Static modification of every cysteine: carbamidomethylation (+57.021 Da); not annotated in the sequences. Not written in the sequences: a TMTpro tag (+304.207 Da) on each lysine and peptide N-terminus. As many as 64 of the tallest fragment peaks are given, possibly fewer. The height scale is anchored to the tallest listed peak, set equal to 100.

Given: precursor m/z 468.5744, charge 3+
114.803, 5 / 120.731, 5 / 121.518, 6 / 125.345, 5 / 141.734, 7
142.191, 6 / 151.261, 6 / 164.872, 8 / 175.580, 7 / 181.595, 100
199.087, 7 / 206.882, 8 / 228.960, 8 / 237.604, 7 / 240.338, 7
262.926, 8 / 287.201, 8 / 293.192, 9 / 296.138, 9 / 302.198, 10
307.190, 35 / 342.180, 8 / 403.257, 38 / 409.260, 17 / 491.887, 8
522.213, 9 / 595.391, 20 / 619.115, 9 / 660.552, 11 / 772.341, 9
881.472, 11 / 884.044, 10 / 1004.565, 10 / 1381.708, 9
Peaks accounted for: -
ID: unassigned

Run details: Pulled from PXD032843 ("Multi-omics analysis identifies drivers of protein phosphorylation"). Organism: Mus musculus. The sample: strain: Collaborative Cross strains (mixed in multiplex); material: heart; treatment: fasted 6 hours; extract: Fe-NTA phosphopeptide enrichment; multiplexed samples: male and female mice of 58 Collaborative Cross strains plus pooled reference. Protein digestion was performed with trypsin. Fragmentation mode: HCD.